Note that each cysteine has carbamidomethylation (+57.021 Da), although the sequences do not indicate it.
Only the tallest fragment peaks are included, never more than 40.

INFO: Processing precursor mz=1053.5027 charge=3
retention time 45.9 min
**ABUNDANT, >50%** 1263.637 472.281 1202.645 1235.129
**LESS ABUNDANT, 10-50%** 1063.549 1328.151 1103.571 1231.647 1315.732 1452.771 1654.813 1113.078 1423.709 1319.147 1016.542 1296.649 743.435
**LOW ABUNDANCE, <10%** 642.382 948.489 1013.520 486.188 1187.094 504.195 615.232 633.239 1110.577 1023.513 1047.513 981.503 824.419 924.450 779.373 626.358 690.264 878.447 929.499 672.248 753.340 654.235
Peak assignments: 472.281 [y4], 642.382 [y6], 743.435 [y7], 929.499 [y8], 1016.542 [y9], 1103.571 [y10], 1202.645 [y11], 1315.732 [y12], 1452.771 [y13], 948.489 [y17(2+)], 1063.549 [y19(2+)], 1113.078 [y20(2+)], 1235.129 [y22(2+)], 1263.637 [y23(2+)], 1328.151 [y24(2+)], 504.195 [b5], 633.239 [b6], 690.264 [b7], 1319.147 [y24-H2O(2+)], 486.188 [b5-H2O], 615.232 [b6-H2O], 672.248 [b7-H2O], 1047.513 [p-H2O(3+)]
Best hit: SETGEEGPM(ox)VTESDIQHIVSSWTGIPVEK
Confidence: secure, 98%
Could also be: none found
Formula: C135H212N34O51S
Calculated monoisotopic mass: 3157.4761 Da
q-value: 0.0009
Species: Arabidopsis thaliana
Neutral mass: 3157.486 Da
Order not fixed by the main ion series: S1-E5, P8-M9, T11-E12, S13-Q16, G24-I25, P26-K29

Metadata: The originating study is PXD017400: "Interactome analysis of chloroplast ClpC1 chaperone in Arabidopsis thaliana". This sample is of Arabidopsis thaliana origin. Recorded for this sample: material: rosette leaf, StrepTactin affinity eluate. The protease here was trypsin. The mass spectrometer was Q Exactive.